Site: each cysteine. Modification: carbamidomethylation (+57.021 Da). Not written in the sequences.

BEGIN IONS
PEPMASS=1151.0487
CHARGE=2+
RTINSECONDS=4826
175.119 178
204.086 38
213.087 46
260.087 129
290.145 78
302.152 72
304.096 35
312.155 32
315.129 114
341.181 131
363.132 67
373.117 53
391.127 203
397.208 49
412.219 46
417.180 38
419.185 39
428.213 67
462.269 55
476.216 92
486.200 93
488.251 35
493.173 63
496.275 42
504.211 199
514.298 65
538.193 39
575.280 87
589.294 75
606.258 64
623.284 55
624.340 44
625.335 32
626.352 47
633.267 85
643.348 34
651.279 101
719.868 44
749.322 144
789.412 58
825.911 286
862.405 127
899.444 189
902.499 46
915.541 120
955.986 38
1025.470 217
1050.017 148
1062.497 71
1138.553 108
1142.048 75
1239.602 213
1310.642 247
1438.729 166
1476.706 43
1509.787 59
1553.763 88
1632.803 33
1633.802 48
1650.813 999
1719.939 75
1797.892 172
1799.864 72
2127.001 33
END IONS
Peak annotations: y1 +R (175.119) | y2 +D (290.145) | y3 +E (419.185) | y5 +GI (589.294) | y6 +C (749.322) | y7 +I (862.405) | y8 +Y (1025.470) | y9 +L (1138.553) | y10 +T (1239.602) | y11 +A (1310.642) | y12 +K (1438.729) | y12++ (719.868) | y13 +D (1553.763) | y14 +P (1650.813) | y14++ (825.911) | y15 +F (1797.892) | y15++ (899.444) | y16++ +L (955.986) | y18++ +GM (1050.017) | b3 +SDG (260.087) | b4 +M (391.127) | b5 +L (504.211) | b6 +F (651.279) | b10 (1062.497) | y14-H2O (1632.803) | y14-NH3 (1633.802) | b4-H2O (373.117) | b5-H2O (486.200) | b6-H2O (633.267) | a4 (363.132) | a5 (476.216) | a6 (623.284) | prec-H2O++ (1142.048) | int PD (213.087) | int GML (302.152) | int DGM (304.096) | int PDK (341.181) | int PDKA (412.219) | int DGML (417.180) | int FPDK (488.251) | int PDKATL (626.352)
First choice: SDGMLFPDKATLYICGIEDR
ID confidence: 99%
Other contenders: none
PTMs: only the fixed ones
Formula: C100H157N25O33S2
Monoisotopic mass: 2300.0817 Da
Share of listed intensity explained: 80%
Cleavages seen: 17 of 19
Precursor neutral mass: 2300.083 Da

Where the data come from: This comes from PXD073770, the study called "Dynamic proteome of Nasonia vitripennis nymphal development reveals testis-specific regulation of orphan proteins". In terms of species, the sample is from Nasonia vitripennis. Proteins were digested with trypsin. Instrument for these spectra: Q Exactive HF.